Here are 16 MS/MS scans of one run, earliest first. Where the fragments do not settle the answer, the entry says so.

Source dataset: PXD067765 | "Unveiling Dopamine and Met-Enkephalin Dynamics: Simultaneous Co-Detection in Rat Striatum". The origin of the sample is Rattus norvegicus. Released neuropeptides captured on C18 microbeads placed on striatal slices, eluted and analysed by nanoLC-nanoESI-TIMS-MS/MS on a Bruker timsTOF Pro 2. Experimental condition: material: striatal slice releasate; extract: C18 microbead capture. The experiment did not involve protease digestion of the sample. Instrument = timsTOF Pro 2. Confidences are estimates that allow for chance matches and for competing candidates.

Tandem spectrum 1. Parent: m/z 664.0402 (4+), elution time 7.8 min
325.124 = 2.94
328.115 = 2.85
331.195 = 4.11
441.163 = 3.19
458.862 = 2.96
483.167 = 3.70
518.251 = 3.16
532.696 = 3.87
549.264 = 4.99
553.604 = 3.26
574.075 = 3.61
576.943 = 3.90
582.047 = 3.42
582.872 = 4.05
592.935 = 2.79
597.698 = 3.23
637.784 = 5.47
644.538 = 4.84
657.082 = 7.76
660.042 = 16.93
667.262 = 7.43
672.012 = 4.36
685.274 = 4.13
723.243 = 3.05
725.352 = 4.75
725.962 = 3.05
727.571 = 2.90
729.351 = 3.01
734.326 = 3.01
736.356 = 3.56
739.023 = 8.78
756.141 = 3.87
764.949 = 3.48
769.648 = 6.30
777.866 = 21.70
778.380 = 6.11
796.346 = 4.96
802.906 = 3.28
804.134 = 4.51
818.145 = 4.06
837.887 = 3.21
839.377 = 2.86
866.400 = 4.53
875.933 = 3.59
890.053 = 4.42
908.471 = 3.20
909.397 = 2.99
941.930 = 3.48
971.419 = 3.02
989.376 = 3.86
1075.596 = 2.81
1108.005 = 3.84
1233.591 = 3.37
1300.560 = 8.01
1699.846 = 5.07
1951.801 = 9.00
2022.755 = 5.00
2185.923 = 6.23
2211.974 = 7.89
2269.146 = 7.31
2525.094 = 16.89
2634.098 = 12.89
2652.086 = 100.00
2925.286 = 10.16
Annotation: [(325.124, "b6-H2O++"), (331.195, "y3"), (441.163, "b4"), (576.943, "y16+++"), (667.262, "b6"), (729.351, "y13++"), (777.866, "y14++"), (778.380, "y14++ isotope"), (796.346, "y22+++"), (2185.923, "b20")]
Putative peptide: EHSSPEEESSPHQRTSGEGHHPKS
Match probability: 0.90
Other contenders: -
Precursor error: -8.7 ppm
Share of listed intensity explained: 15%
Species: Rattus norvegicus

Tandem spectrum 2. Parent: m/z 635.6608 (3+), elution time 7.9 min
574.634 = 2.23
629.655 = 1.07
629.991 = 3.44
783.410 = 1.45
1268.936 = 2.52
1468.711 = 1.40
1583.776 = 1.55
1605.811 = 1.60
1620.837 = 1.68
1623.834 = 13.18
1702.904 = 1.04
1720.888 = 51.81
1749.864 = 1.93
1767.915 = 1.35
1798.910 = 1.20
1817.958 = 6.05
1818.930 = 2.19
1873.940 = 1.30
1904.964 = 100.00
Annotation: [(629.655, "p-H2O+++"), (629.991, "p-NH3+++"), (1605.811, "y14-H2O"), (1620.837, "b15"), (1623.834, "y14"), (1702.904, "y15-H2O"), (1720.888, "y15"), (1749.864, "b16"), (1817.958, "y16"), (1904.964, "p")]
Putative peptide: SPPPAKEAARTKEKEEH
Match probability: 0.90
Other contenders: -
Precursor error: -7.7 ppm
Share of listed intensity explained: 92%
Species: Rattus norvegicus

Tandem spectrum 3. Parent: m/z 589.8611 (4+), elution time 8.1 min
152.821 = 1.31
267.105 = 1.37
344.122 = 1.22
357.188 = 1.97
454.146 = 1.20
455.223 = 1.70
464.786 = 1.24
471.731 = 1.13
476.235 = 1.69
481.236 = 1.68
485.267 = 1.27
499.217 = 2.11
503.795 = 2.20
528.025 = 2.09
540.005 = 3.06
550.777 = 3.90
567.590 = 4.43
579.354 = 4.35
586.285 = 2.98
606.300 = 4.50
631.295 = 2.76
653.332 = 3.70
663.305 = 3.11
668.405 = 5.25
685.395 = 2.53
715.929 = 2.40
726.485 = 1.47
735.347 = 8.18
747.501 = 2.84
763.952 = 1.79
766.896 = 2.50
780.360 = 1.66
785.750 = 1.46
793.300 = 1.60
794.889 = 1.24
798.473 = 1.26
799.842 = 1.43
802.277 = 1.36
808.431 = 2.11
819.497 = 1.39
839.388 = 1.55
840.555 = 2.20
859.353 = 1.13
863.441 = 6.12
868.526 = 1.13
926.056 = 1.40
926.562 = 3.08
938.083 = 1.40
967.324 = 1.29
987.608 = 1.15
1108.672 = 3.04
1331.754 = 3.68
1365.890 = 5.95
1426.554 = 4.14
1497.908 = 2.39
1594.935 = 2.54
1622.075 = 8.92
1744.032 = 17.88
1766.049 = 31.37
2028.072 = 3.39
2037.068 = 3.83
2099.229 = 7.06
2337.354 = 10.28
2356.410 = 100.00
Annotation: [(606.300, "y6"), (715.929, "y13++"), (735.347, "y7"), (747.501, "b14++"), (798.473, "b8"), (863.441, "y8"), (926.562, "b9"), (1331.754, "y12"), (1365.890, "b13"), (1622.075, "b15"), (1744.032, "y16"), (2356.410, "p")]
Putative peptide: AGKLKDKGKVKVIKKEGKTTEA
Match probability: 0.90
Other contenders: -
Precursor error: -2.6 ppm
Share of listed intensity explained: 51%
Species: Rattus norvegicus

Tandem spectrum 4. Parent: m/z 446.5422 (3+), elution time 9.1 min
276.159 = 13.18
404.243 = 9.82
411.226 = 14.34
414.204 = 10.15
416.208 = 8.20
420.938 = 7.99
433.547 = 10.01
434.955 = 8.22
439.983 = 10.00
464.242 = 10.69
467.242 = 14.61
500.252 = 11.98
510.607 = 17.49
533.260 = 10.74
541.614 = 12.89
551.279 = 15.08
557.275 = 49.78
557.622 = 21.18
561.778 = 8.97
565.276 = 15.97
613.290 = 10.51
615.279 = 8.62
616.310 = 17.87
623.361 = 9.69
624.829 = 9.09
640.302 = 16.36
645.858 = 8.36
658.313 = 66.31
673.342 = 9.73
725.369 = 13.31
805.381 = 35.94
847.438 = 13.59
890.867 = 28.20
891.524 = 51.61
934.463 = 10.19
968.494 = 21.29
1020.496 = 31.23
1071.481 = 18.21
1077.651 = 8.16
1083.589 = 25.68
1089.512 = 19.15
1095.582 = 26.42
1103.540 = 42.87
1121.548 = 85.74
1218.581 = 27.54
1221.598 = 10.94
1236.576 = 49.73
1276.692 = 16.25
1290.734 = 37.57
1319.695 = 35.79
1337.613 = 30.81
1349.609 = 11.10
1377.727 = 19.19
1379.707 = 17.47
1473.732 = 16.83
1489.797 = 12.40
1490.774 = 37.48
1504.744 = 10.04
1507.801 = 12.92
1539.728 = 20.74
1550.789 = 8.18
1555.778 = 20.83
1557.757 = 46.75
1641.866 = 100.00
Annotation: [(276.159, "y2"), (464.242, "internal-TSKF"), (467.242, "y8++"), (500.252, "y4"), (533.260, "b5"), (557.275, "y5"), (640.302, "y6-H2O"), (658.313, "y6"), (805.381, "y7"), (1020.496, "y9"), (1103.540, "y10-H2O"), (1121.548, "y10"), (1218.581, "y11-H2O"), (1236.576, "y11"), (1337.613, "p")]
Putative peptide: TDTSKFTGSHKE
Match probability: 0.99
Other contenders: -
Precursor error: -15.8 ppm
Share of listed intensity explained: 35%
Species: Rattus norvegicus

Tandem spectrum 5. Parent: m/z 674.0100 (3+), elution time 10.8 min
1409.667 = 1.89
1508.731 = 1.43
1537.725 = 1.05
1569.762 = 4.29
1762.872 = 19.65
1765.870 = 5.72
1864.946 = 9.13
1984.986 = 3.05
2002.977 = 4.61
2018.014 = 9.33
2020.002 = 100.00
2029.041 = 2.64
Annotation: [(1409.667, "y12"), (1569.762, "b14"), (1762.872, "y15"), (1765.870, "b16"), (1864.946, "b17"), (2020.002, "p")]
Putative peptide: GSLPQKSQRTQDENPVVH
Match probability: 0.90
Other contenders: -
Precursor error: -2.6 ppm
Share of listed intensity explained: 86%
Species: Rattus norvegicus

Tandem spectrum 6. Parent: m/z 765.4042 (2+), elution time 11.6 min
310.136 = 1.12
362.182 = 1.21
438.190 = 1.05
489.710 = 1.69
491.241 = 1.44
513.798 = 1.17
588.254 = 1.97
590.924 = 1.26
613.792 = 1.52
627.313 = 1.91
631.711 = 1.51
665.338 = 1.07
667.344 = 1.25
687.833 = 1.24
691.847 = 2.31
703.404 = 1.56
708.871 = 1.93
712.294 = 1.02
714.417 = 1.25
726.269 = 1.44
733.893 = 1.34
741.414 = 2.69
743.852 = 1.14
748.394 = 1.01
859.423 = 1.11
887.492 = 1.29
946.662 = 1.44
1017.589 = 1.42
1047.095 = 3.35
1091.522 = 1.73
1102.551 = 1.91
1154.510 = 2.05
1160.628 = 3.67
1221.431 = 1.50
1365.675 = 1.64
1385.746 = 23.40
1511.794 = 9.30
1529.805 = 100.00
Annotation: [(491.241, "y4"), (703.404, "y6"), (887.492, "y8"), (1160.628, "y11"), (1365.675, "b14-H2O"), (1385.746, "y13"), (1529.805, "p")]
Putative peptide: GSPKGESAILVENTK
Match probability: 0.90
Other contenders: -
Precursor error: -10.3 ppm
Share of listed intensity explained: 70%
Species: Rattus norvegicus

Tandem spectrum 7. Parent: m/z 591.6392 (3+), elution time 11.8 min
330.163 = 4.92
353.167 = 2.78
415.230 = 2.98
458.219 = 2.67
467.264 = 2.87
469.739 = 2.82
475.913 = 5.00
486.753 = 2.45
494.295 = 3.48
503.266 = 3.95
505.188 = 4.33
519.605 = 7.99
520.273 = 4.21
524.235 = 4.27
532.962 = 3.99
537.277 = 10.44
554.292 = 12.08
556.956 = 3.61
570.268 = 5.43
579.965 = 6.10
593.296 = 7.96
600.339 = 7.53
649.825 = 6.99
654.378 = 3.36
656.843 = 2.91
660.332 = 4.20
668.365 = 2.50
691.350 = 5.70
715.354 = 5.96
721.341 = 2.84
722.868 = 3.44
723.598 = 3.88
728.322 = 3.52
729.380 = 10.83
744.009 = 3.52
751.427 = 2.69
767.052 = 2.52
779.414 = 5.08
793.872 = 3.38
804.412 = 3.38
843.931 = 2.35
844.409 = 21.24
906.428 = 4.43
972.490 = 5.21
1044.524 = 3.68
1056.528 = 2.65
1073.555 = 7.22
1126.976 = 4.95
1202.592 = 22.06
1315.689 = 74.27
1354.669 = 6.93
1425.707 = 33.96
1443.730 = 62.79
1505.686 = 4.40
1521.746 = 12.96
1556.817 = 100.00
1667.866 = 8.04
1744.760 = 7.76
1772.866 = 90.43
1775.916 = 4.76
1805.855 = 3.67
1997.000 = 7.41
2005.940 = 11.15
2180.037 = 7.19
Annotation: [(330.163, "b3"), (458.219, "b4"), (486.753, "y8++"), (519.605, "y13+++"), (537.277, "y9++"), (593.296, "y10-NH3++"), (600.339, "y5"), (649.825, "y11-NH3++"), (729.380, "y6"), (844.409, "y7"), (972.490, "y8"), (1044.524, "b9"), (1056.528, "y9-NH3"), (1073.555, "y9"), (1202.592, "y10"), (1315.689, "y11"), (1425.707, "y12-H2O"), (1443.730, "y12"), (1556.817, "y13"), (1667.866, "y14-H2O"), (1772.866, "p")]
Putative peptide: SEIQIETKDEKRPEA
Match probability: 0.99
Other contenders: -
Precursor error: +0.3 ppm
Share of listed intensity explained: 71%
Species: Rattus norvegicus

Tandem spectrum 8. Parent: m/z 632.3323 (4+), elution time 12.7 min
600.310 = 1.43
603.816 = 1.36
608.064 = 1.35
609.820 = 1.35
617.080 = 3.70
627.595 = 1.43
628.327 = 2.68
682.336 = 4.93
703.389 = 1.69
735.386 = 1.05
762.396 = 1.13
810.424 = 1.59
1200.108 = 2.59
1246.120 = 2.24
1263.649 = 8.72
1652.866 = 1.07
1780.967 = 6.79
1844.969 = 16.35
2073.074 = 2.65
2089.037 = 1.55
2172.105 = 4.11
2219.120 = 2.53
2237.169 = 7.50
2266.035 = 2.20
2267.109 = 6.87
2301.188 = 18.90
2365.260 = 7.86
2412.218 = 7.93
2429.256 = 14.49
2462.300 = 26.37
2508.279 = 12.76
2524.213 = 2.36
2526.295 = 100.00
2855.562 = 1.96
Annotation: [(608.064, "y19++++"), (682.336, "b6"), (810.424, "y19+++"), (1263.649, "p++"), (1780.967, "y14-CH4SO"), (1844.969, "y14"), (2073.074, "y16"), (2237.169, "y18-CH4SO"), (2267.109, "b18"), (2301.188, "y18"), (2365.260, "y19-CH4SO"), (2412.218, "y19-NH3"), (2429.256, "y19"), (2526.295, "p")]
Putative peptide: PQEVLDM(+15.99)RNKIREQNRQDIK
Match probability: 0.90
Other contenders: -
Precursor error: -5.2 ppm
Share of listed intensity explained: 73%
Species: Rattus norvegicus

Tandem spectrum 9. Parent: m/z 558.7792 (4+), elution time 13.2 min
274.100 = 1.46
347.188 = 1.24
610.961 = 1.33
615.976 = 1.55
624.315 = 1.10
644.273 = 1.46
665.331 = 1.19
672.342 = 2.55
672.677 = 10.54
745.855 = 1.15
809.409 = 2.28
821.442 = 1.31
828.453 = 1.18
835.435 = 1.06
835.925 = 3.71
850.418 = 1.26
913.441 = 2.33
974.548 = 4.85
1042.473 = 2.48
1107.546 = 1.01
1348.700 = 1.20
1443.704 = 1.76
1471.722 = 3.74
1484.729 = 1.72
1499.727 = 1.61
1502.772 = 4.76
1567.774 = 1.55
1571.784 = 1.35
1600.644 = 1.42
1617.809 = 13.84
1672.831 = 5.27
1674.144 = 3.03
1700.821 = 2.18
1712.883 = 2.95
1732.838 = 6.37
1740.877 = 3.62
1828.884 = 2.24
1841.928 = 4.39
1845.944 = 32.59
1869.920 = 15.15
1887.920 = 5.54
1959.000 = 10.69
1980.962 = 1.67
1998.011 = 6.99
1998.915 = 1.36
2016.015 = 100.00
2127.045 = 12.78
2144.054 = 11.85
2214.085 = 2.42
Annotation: [(274.100, "b3"), (347.188, "y3"), (615.976, "y15+++"), (665.331, "y11-NH3++"), (672.342, "y6-H2O"), (672.677, "y17+++"), (809.409, "y13++"), (828.453, "y7-H2O"), (974.548, "y8"), (1502.772, "y12"), (1617.809, "y13"), (1732.838, "y14"), (1828.884, "y15-NH3"), (1845.944, "y15"), (1959.000, "y16"), (1998.011, "y17-H2O"), (2016.015, "y17"), (2127.045, "y18-H2O")]
Putative peptide: SEGILDDRNEEKRITEAEK
Match probability: 0.99
Other contenders: -
Precursor error: -6.8 ppm
Share of listed intensity explained: 70%
Species: Rattus norvegicus

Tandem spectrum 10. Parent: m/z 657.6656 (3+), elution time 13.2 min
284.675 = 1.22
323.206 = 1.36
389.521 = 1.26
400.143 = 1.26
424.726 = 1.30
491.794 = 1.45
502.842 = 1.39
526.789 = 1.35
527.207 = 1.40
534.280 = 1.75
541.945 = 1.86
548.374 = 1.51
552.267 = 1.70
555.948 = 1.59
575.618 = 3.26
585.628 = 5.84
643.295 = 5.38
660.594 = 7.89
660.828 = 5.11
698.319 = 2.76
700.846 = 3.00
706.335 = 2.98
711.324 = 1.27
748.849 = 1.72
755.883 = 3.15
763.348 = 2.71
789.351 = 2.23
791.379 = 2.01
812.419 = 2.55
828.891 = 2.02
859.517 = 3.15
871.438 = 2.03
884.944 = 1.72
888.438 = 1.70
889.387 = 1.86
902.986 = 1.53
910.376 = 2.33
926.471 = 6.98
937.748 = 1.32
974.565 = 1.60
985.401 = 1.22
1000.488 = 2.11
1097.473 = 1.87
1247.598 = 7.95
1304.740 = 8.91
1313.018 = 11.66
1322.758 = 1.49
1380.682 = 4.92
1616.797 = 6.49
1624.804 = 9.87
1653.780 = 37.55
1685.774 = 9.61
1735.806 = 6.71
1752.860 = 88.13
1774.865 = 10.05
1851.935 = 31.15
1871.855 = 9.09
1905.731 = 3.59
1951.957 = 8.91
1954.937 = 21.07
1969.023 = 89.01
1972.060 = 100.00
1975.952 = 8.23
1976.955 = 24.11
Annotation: [(700.846, "y11-H2O++"), (812.419, "b14++"), (926.471, "b16++"), (1616.797, "y13"), (1752.860, "b15"), (1774.865, "y15"), (1851.935, "b16")]
Putative peptide: VPGTPTRTRHDEYLEVT
Match probability: 0.90
Other contenders: -
Precursor error: -5.5 ppm
Share of listed intensity explained: 25%

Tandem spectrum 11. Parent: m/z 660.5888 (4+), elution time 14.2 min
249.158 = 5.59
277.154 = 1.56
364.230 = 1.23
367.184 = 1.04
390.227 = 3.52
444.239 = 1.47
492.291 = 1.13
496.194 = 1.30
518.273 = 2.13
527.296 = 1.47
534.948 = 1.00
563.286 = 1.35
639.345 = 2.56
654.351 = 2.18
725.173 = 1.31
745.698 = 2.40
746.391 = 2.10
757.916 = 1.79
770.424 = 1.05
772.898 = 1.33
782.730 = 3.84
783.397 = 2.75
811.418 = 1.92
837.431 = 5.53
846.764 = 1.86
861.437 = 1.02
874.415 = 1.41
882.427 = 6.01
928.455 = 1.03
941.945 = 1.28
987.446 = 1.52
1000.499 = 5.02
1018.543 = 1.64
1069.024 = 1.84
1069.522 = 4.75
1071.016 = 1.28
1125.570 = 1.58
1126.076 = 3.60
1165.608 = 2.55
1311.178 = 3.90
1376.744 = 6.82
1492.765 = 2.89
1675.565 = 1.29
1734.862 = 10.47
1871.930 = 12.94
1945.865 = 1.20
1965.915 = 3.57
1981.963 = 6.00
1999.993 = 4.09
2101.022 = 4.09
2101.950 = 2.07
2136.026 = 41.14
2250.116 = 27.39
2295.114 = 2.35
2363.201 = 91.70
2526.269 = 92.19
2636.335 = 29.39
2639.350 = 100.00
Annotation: [(249.158, "a2"), (277.154, "b2"), (364.230, "internal-LIH"), (390.227, "b3"), (444.239, "b7-H2O++"), (492.291, "internal-LIHQ"), (518.273, "y8++"), (527.296, "internal-YLIH"), (563.286, "y18++++"), (639.345, "y10++"), (746.391, "y12++"), (1000.499, "y16++"), (1018.543, "y8-NH3"), (1069.024, "y17++"), (1125.570, "y18++"), (1126.076, "y18++ isotope"), (1376.744, "y11"), (1734.862, "y14"), (1871.930, "y15"), (1981.963, "y16-H2O"), (1999.993, "y16"), (2250.116, "y18"), (2363.201, "y19"), (2526.269, "y20"), (2639.350, "p")]
Putative peptide: IYLIHQHNEDVLEYKRRNGLE
Match probability: 0.99
Other contenders: -
Precursor error: -13.4 ppm
Share of listed intensity explained: 73%
Species: Rattus norvegicus

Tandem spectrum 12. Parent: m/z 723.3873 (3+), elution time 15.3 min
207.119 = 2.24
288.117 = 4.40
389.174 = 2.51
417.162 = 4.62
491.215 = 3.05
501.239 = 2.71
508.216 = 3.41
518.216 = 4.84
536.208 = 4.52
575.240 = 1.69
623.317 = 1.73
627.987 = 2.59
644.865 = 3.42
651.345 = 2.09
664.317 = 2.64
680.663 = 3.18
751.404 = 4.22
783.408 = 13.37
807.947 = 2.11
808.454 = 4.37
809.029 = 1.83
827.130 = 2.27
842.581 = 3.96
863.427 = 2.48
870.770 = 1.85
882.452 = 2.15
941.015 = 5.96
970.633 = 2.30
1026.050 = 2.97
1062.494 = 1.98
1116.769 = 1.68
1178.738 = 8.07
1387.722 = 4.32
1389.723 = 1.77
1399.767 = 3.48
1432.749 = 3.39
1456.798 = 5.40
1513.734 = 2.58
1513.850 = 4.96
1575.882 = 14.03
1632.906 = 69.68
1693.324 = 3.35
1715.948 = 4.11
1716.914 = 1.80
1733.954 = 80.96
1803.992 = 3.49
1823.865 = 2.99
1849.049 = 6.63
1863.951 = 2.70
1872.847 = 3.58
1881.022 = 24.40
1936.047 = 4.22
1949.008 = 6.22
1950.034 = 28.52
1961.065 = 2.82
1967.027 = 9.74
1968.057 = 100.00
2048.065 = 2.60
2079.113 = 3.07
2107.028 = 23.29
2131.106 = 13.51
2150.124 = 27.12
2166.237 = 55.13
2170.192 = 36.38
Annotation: [(288.117, "b3"), (518.216, "b5-H2O"), (575.240, "b6-H2O"), (807.947, "y15-H2O++"), (842.581, "y7"), (941.015, "y17++"), (970.633, "y8"), (1178.738, "y10"), (1575.882, "y14"), (1632.906, "y15"), (1715.948, "y16-H2O"), (1716.914, "y16-NH3"), (1733.954, "y16"), (1881.022, "y17"), (1950.034, "y18-H2O"), (1968.057, "y18")]
Putative peptide: AESFTGGPQDAHQKRVLLLT
Match probability: 0.90
Other contenders: -
Precursor error: +0.7 ppm
Share of listed intensity explained: 53%

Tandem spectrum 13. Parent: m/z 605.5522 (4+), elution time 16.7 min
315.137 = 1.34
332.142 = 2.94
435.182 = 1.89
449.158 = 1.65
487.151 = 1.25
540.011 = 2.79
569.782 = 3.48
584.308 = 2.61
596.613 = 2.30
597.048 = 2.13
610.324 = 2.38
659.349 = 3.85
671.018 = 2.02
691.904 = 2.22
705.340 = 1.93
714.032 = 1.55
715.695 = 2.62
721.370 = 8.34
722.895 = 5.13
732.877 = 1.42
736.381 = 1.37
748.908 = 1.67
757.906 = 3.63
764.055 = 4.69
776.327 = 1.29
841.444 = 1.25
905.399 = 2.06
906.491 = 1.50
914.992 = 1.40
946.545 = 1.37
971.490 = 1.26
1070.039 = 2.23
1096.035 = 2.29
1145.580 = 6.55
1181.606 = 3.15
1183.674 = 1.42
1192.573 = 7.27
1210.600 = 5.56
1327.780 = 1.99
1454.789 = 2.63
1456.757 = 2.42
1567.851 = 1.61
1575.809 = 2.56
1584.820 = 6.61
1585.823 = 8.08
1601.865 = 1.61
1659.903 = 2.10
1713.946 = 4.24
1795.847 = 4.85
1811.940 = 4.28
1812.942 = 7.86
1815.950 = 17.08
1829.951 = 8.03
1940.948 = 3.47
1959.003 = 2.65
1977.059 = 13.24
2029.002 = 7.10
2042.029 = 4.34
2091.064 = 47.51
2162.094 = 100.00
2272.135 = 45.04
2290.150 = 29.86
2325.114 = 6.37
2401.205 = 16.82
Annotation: [(332.142, "y3"), (449.158, "internal-ADFD"), (610.324, "y16+++"), (659.349, "y17+++"), (721.370, "y19+++"), (748.908, "y13-H2O++"), (757.906, "y13++"), (764.055, "y20+++"), (905.399, "b8"), (914.992, "y16++"), (971.490, "b17-H2O++"), (1145.580, "y20++"), (1567.851, "y14-H2O"), (1585.823, "y14"), (1713.946, "y15"), (1811.940, "y16-NH3"), (1812.942, "y16-NH3 isotope"), (1959.003, "y17-NH3"), (2091.064, "y18"), (2162.094, "y19"), (2272.135, "y20-H2O"), (2290.150, "y20")]
Putative peptide: (+42.01)-SQADFDKAAEEVKRLKTQPTD
Match probability: 0.90
Other contenders: -
Precursor error: -9.5 ppm
Share of listed intensity explained: 64%
Species: Rattus norvegicus

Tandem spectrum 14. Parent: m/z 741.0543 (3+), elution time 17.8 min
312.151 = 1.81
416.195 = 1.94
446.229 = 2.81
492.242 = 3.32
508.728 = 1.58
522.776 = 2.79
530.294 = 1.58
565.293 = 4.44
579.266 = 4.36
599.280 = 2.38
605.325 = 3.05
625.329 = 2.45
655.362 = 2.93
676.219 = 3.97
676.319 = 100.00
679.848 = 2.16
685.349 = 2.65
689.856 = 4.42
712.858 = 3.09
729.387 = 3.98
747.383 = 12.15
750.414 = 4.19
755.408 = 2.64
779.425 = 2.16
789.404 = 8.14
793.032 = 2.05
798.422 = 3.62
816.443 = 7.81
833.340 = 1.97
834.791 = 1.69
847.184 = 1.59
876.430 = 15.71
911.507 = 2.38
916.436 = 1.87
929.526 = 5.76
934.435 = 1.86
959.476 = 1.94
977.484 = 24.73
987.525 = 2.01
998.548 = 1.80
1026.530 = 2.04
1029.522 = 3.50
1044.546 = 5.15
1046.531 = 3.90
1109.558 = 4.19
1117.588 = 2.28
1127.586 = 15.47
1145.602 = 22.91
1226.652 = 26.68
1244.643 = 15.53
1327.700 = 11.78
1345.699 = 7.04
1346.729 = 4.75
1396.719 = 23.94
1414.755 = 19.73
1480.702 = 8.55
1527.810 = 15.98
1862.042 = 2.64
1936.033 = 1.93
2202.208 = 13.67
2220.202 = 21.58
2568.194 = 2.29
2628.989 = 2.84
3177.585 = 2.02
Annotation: [(492.242, "y4"), (522.776, "b10++"), (579.266, "y5"), (676.319, "y6"), (685.349, "b7-H2O"), (789.404, "y7"), (798.422, "b8-H2O"), (816.443, "b8"), (876.430, "y8"), (911.507, "b9-H2O"), (929.526, "b9"), (959.476, "y9-H2O"), (977.484, "y9"), (987.525, "y19-NH3++"), (1026.530, "b10-H2O"), (1044.546, "b10"), (1046.531, "y20++"), (1117.588, "a11"), (1127.586, "b11-H2O"), (1145.602, "b11"), (1226.652, "b12-H2O"), (1244.643, "b12"), (1327.700, "b13-H2O"), (1345.699, "b13"), (1414.755, "b14-H2O"), (1527.810, "b15-H2O")]
Putative peptide: ETGKSSLLLDTVTSIPSSRTE
Match probability: 0.99
Other contenders: -
Precursor error: -3.4 ppm
Share of listed intensity explained: 66%

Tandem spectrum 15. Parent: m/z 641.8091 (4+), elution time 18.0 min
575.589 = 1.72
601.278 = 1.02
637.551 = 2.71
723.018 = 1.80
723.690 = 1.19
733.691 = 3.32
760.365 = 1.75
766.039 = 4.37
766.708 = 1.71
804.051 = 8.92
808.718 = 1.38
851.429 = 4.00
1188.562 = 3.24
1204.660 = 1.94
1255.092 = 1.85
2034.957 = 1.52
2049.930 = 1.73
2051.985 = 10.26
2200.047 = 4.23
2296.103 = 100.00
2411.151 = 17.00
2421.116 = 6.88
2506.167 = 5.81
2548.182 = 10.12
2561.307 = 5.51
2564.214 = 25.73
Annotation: [(637.551, "p-NH3++++"), (733.691, "y17+++"), (766.039, "y18+++"), (804.051, "y19+++"), (851.429, "y6"), (2034.957, "y16-NH3"), (2051.985, "y16"), (2296.103, "y18"), (2564.214, "p")]
Putative peptide: GPNPFNTLTDRELEEYRREVE
Match probability: 0.90
Other contenders: -
Precursor error: -9.0 ppm
Share of listed intensity explained: 70%
Species: Rattus norvegicus

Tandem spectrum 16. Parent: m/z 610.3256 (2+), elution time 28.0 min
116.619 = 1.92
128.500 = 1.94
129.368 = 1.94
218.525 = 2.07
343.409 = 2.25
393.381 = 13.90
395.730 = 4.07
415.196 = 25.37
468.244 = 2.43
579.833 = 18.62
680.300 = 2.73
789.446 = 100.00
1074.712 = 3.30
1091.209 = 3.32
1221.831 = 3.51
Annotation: [(789.446, "b8")]
Putative peptide: MLSVLASSCVLP
Match probability: 0.60
Other contenders: anything else - 0.40